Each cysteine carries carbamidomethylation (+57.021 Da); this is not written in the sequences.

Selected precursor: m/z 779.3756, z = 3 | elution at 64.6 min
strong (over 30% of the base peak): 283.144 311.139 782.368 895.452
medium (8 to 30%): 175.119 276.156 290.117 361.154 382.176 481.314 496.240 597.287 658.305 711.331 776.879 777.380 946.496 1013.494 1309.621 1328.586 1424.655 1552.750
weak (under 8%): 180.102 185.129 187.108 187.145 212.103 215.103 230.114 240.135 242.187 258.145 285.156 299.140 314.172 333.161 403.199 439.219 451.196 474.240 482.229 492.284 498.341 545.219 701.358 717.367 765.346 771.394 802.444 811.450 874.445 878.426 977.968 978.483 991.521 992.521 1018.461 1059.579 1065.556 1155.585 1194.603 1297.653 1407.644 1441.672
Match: YFASAMIKN[Deamidated]DEGIIANTGYEK
Confidence in the match: almost certain, 98%
Modifications: deamidation on N9
Elemental formula: C104H158N24O35S
Calculated mass: 2335.1042 Da
Error: +0.3 ppm
Share of listed intensity explained: 70%
Bonds covered: 15 of 20
From protein: TonB-dependent receptor (MXAN_4746, Q1D365)
Location: 320-340
Marked peaks: a2 (283.14), y7 (782.37), b2 (311.14), y8 (895.45), y6 (711.33), y13 (1424.66), y19^2 (1013.49), y5 (597.29), y4 (496.24), b3 (382.18), y14 (1552.75), int(ASAM) (361.15), b12 (1328.59), y14^2 isotope (777.38), y14^2 (776.88), int(SAM) (290.12), y2 (276.16), y12 (1309.62), y7-17 (765.35), y10 (1065.56), int(ASA) (230.11), y3 (439.22), int(ASA-18) (212.10), int(IK) (242.19), y18^2 (977.97), y2-18 (258.15), int(IA) (185.13), b13 (1441.67), y11 (1194.60), int(SAMI) (403.20), b4-18 (451.20), y8-17 (878.43)

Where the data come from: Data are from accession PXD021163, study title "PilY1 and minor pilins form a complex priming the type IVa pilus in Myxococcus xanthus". Sample species: Myxococcus xanthus DK 1622. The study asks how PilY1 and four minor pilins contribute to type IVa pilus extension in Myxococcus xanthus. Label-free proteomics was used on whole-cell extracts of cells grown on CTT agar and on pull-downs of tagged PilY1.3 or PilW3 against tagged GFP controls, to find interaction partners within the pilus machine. Experimental condition: strain: DK1622 derivative. Digestion: trypsin. Mass spectrometer used: Q Exactive.